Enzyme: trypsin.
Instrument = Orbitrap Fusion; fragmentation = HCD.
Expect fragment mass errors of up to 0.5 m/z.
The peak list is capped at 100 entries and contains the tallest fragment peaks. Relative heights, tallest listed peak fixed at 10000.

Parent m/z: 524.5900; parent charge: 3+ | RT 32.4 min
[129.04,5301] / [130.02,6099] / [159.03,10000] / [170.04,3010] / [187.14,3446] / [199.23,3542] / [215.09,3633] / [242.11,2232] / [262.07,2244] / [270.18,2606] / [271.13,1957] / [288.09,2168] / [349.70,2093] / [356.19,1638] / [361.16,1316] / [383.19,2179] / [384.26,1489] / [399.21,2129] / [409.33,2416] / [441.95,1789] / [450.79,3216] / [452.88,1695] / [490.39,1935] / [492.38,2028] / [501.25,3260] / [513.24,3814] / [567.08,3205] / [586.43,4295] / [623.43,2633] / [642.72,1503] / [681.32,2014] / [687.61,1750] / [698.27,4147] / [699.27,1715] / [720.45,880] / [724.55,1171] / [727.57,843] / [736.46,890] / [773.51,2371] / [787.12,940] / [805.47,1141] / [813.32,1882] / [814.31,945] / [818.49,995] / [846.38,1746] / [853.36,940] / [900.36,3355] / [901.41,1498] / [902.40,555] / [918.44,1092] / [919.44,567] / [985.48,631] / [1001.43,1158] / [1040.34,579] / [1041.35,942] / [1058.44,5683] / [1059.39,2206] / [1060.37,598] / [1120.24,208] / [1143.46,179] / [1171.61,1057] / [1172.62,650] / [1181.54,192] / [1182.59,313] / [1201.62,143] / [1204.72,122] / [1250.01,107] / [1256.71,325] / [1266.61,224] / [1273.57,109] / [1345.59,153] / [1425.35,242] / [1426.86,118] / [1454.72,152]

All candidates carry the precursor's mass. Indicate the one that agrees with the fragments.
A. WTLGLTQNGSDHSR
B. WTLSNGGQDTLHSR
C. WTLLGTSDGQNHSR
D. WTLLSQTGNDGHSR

The answer is C.

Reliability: high
What each peak is:
| m/z | ion |
|---|---|
| 159.03 | immonium W |
| 1058.44 | y10 |
| 586.43 | y11^2 |
| 698.27 | y6 |
| 513.24 | y4 |
| 900.36 | y8 |
| 501.25 | y9^2 |
| 450.79 | y8^2 |
| 270.18 | b2-H2O |
| 262.07 | y2 |
| 383.19 | b3-H2O |
| 288.09 | b2 |
| 399.21 | y3 |
| 349.70 | y6^2 |
| 492.38 | y9-H2O^2 |
| 681.32 | y6-NH3 |
| 813.32 | y7 |
| 642.72 | y12^2 |
| 901.41 | y8 isotope |
| 1001.43 | y9 |
| 1171.61 | y11 |
| 814.31 | y7 isotope |
| 1172.62 | y11 isotope |
| 1040.34 | y10-H2O |
| 1266.61 | y12-H2O |